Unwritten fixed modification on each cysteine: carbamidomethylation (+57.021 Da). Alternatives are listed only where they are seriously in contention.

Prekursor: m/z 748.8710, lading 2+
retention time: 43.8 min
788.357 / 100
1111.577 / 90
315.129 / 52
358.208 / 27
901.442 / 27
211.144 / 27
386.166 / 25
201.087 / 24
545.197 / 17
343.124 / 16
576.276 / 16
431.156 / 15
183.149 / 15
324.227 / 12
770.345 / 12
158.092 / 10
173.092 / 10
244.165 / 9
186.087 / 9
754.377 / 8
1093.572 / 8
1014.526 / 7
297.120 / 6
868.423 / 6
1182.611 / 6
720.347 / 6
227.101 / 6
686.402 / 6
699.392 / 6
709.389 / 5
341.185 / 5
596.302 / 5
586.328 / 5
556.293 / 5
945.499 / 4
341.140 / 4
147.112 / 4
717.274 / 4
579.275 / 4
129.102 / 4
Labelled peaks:
y1 +K	147.112
y2 +P	244.165
y3 +N	358.208
y4 +W(diox)	576.276
y6 +PD	788.357
y7 +I	901.442
y8 +I	1014.526
y9 +P	1111.577
y9(2+)	556.293
y10 +A	1182.611
b2 +AE	201.087
b3 +N	315.129
b4 +A	386.166
b6 +PI	596.302
b7 +I	709.389
y1-H2O	129.102
y3-NH3	341.185
y6-H2O	770.345
y9-H2O	1093.572
b3-H2O	297.120
b6-NH3	579.275
a2	173.092
internal NA-CO	158.092
internal PI-CO	183.149
internal NA	186.087
internal PI	211.144
internal PII	324.227
internal PDW(diox)	431.156
internal PDW(diox)N	545.197
internal PIIPDW(diox)	754.377
Best candidate: AENAPIIPDW(diox)NPK
Confidence in the match: probable
Could also be: none
Modified residues: dioxidation on W10
Chemical formula: C67H101N17O22
Monoisotopic mass: 1495.7307 Da
Share of listed intensity explained: 90%
Backbone bonds with an ion: 10 of 12
Species: Sordaria macrospora
Precursor neutral mass: 1495.727 Da
Order not fixed by the main ion series: A1-E2, P8-D9

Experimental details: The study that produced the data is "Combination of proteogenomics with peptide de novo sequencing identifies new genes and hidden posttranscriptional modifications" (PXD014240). The sample was taken from Sordaria macrospora. The sample: strain: R19027 (wild type); genotype: wild type; genome: PRJNA391581; material: mycelium; time: 7 days; medium: BMM liquid medium; method: trypsin digestion, pH 8. The digesting enzyme was trypsin.